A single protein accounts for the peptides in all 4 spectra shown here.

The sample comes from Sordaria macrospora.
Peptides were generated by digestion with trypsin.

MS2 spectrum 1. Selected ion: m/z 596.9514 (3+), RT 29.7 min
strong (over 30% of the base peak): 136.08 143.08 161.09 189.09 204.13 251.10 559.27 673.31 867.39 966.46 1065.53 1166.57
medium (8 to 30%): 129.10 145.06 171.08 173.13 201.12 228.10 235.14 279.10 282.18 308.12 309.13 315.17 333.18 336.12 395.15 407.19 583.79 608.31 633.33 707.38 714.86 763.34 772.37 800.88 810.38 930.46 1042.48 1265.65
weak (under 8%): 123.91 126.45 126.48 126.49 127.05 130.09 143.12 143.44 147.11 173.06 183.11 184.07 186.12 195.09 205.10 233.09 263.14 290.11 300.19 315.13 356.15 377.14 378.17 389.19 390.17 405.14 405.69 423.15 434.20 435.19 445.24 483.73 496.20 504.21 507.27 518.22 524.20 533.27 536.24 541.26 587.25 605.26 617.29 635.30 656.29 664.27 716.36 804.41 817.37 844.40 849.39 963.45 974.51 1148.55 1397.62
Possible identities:
1) TSGN[Deamidated]YVTVVGHNPEEGK (confident)
Annotated peaks: 867.39 is y8 | 161.09 is a2 | 966.46 is y9 | 1166.57 is y11 | 559.27 is y5 | 189.09 is b2 | 251.10 is internal-N[Deamidated]Y-CO | 1065.53 is y10 | 673.31 is y6 | 136.08 is immonium Y | 204.13 is y2 | 1265.65 is y12 | 633.33 is y12^2 | 810.38 is y7 | 228.10 is b3-H2O | 800.88 is y15^2 | 583.79 is y11^2 | 171.08 is b2-H2O | 336.12 is internal-GN[Deamidated]Y | 235.14 is internal-YV-CO | 145.06 is internal-SG | 201.12 is internal-VT | 333.18 is y3 | 173.13 is internal-VT-CO | 129.10 is y1-H2O | 315.17 is y3-H2O | 714.86 is y13^2 | 309.13 is internal-GHN | 279.10 is internal-N[Deamidated]Y | 282.18 is internal-VTV-H2O | 772.37 is y14^2 | 423.15 is internal-SGN[Deamidated]Y | 263.14 is internal-YV | 147.11 is y1 | 844.40 is y16^2 | 849.39 is y8-H2O | 541.26 is y5-H2O | 533.27 is y10^2 | 356.15 is internal-PEE | 496.20 is a5 | 435.19 is internal-GN[Deamidated]YV | 483.73 is y9^2 | 130.09 is y1-NH3 | 524.20 is b5 | 186.12 is y2-H2O | 656.29 is y6-NH3 | 434.20 is y8^2 | 605.26 is b6-H2O | 183.11 is internal-VT-H2O | 127.05 is internal-SG-H2O | 300.19 is internal-VTV | 405.69 is y7^2 | 378.17 is internal-N[Deamidated]YV | 173.06 is internal-GN[Deamidated] | 195.09 is internal-GH

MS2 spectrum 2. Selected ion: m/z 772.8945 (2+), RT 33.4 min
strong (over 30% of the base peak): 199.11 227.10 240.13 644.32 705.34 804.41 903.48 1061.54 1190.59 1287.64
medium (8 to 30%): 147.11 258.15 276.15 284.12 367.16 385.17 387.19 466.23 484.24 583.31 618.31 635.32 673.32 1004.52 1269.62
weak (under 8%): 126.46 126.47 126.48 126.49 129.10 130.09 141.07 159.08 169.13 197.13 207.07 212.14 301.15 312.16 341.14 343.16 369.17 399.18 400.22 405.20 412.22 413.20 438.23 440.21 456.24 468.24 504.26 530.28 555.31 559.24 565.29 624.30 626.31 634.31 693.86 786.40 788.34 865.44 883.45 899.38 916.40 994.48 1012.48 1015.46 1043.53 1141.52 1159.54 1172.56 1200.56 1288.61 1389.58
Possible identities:
1) ASVPEGTVVSNVEEK (confident)
Annotated peaks: 1061.54 is y10 | 1287.64 is y12 | 644.32 is y12^2 | 705.34 is y6 | 804.41 is y7 | 227.10 is internal-PE | 903.48 is y8 | 240.13 is b3-H2O | 1190.59 is y11 | 199.11 is internal-PE-CO | 635.32 is y12-H2O^2 | 284.12 is internal-PEG | 484.24 is b5 | 385.17 is internal-PEGT | 583.31 is internal-PEGTVV | 466.23 is b5-H2O | 276.15 is y2 | 1004.52 is y9 | 1269.62 is b13 | 387.19 is y3-H2O | 258.15 is b3 | 618.31 is y5 | 147.11 is y1 | 1043.53 is y10-H2O | 405.20 is y3 | 159.08 is b2 | 129.10 is y1-H2O | 456.24 is a5 | 504.26 is y4 | 130.09 is y1-NH3 | 693.86 is y13^2 | 141.07 is b2-H2O | 786.40 is y7-H2O | 301.15 is internal-VSN | 400.22 is internal-VVSN | 197.13 is internal-VP | 169.13 is internal-VP-CO | 343.16 is internal-NVE

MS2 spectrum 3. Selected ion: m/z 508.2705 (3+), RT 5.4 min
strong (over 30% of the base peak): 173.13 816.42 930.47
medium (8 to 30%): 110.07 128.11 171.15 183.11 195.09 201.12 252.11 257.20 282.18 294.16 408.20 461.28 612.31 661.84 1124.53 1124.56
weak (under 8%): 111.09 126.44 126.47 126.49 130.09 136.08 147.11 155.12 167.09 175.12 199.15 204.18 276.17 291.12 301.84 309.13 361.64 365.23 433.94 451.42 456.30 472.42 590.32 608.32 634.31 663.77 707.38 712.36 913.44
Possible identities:
1) VTVVGHNPEEGKTR (confident)
Annotated peaks: 816.42 is y7 | 173.13 is a2 | 930.47 is y8 | 201.12 is b2 | 282.18 is b3-H2O | 195.09 is internal-GH | 612.31 is y11^2 | 110.07 is immonium H | 183.11 is b2-H2O | 661.84 is y12^2 | 461.28 is y4 | 294.16 is internal-VGH | 408.20 is internal-VGHN | 171.15 is internal-VV-CO | 252.11 is internal-HN | 1124.56 is y10 | 913.44 is y8-NH3 | 590.32 is y5 | 309.13 is internal-GHN | 712.36 is y13^2 | 175.12 is y1 | 707.38 is b7 | 276.17 is y2 | 199.15 is internal-VV | 167.09 is internal-GH-CO

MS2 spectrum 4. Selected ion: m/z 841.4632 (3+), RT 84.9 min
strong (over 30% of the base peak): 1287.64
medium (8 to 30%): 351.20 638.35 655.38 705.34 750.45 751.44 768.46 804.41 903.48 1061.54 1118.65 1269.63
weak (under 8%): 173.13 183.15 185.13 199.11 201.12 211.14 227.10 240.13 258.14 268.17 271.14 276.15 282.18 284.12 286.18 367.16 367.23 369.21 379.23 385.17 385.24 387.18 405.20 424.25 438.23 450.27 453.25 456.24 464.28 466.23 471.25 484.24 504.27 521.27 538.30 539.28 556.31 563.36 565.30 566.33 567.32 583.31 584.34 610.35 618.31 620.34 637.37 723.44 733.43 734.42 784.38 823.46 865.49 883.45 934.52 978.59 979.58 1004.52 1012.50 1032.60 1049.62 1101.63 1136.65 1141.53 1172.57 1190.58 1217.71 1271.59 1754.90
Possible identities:
1) ALTVGNVLPLASVPEGTVVSNVEEK (confident)
Annotated peaks: 1287.64 is y12 | 804.41 is y7 | 1061.54 is y10 | 1269.63 is y12-H2O | 705.34 is y6 | 751.44 is b8-NH3 | 1118.65 is b12-H2O | 768.46 is b8 | 750.45 is b8-H2O | 655.38 is b7 | 638.35 is b7-NH3 | 903.48 is y8 | 1190.58 is y11 | 227.10 is internal-PE | 199.11 is internal-PE-CO | 284.12 is internal-PEG | 637.37 is b7-H2O | 618.31 is y5 | 282.18 is internal-PLA | 385.17 is internal-PEGT | 185.13 is b2 | 286.18 is b3 | 268.17 is b3-H2O | 211.14 is internal-LP | 367.23 is b4-H2O | 1004.52 is y9 | 484.24 is internal-PEGTV | 539.28 is b6-NH3 | 583.31 is internal-PEGTVV | 405.20 is y3 | 183.15 is internal-LP-CO | 276.15 is y2 | 271.14 is internal-VGN | 978.59 is b10 | 387.18 is y3-H2O | 258.14 is y2-H2O | 369.21 is internal-PLAS | 1049.62 is b11 | 1217.71 is b13-H2O | 1032.60 is b11-NH3 | 504.27 is y4 | 424.25 is b5-H2O | 1136.65 is b12 | 1172.57 is y11-H2O | 556.31 is b6 | 538.30 is b6-H2O | 385.24 is b4 | 201.12 is internal-TV | 173.13 is internal-TV-CO | 1754.90 is y17

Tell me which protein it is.
60S ribosomal protein L2 (SMACR_08848, A0A8S8ZX45).

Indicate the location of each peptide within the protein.
ALTVGNVLPLASVPEGTVVSNVEEK (95-119), ASVPEGTVVSNVEEK (105-119), TSGNYVTVVGHNPEEGK (129-145), VTVVGHNPEEGKTR (134-147).

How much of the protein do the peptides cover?
44 out of 254 residues (17%).